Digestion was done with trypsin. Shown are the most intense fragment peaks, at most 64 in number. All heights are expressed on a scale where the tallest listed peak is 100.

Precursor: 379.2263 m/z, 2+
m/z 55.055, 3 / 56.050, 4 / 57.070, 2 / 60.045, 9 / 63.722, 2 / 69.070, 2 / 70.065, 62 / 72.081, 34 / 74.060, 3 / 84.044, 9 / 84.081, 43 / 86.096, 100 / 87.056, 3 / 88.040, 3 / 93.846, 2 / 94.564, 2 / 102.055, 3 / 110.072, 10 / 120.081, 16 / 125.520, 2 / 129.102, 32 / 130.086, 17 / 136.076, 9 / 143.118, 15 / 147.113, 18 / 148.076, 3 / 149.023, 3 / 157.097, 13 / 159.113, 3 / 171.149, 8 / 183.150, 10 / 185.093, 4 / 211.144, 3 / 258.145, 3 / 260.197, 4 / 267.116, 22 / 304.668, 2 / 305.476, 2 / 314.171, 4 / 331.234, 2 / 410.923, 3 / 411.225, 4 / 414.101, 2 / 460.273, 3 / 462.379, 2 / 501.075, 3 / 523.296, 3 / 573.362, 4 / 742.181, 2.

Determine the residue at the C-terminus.
Lysine, symbol K.

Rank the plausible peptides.
SPLEALK, 99%

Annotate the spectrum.
a1+ = 60.045, P immonium = 70.065, E-H2O immonium = 84.044, K-NH3 immonium = 84.081, L/I immonium = 86.096, E immonium = 102.055, y1-H2O+ = 129.102, y1-NH3+ = 130.086, y1+ = 147.113, a2+ = 157.097, internal PL-CO = 183.150, b2+ = 185.093, internal PL = 211.144, y2+ = 260.197, internal LEA = 314.171, y3+ = 331.234, internal PLEA = 411.225, y4+ = 460.273, y5+ = 573.362

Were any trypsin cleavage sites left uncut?
None.